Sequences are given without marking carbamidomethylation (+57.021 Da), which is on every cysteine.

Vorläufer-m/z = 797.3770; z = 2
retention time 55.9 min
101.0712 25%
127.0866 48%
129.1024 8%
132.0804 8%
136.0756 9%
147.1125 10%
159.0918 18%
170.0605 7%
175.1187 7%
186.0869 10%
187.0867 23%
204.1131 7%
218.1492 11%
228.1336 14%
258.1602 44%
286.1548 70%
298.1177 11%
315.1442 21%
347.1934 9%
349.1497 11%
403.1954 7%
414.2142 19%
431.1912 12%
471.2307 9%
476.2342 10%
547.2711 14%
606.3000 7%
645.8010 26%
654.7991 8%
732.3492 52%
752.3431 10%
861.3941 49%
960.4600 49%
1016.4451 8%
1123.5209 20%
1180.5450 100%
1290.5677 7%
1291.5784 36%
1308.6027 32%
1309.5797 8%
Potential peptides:
1. VWQGYVEGQAEEAK | 0.90
Elemental formula: C71H104N18O24
Cleavages seen: 11 of 13
Protein match: Ribonuclease (AXG93_1027s1120, A0A176W327)
Observed mass: 1592.739 Da
Order not fixed by the main ion series: V1-W2, G8-Q9
Matched peaks: 101.07 imm. Q, 129.10 y1-H2O, 136.08 imm. Y, 147.11 y1, 159.09 imm. W, 186.09 int QG, 218.15 y2, 258.16 a2, 286.15 b2, 315.14 int WQ, 347.19 y3, 349.15 int QGY, 414.21 b3, 471.23 b4, 476.23 y4, 547.27 y5, 645.80 y12-H2O++, 654.80 y12++, 732.35 y7, 861.39 y8, 960.46 y9, 1123.52 y10, 1180.55 y11, 1291.58 y12-NH3, 1308.60 y12

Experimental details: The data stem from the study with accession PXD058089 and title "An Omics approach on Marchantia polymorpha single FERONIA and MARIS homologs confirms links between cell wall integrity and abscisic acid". Sample source (organism): Marchantia polymorpha. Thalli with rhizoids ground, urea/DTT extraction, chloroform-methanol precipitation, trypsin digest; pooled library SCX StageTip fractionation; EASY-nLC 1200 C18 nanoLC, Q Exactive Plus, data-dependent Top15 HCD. Experimental condition: run type: fraction series; material: thallus with rhizoids; pooled conditions: Tak-1, Tak-2, Mpfer-1, Mpmri-1; extract: strong cation exchange fractionation; fraction: SCX fraction 5. Digestion: trypsin. Instrument and fragmentation method: Q Exactive Plus, HCD.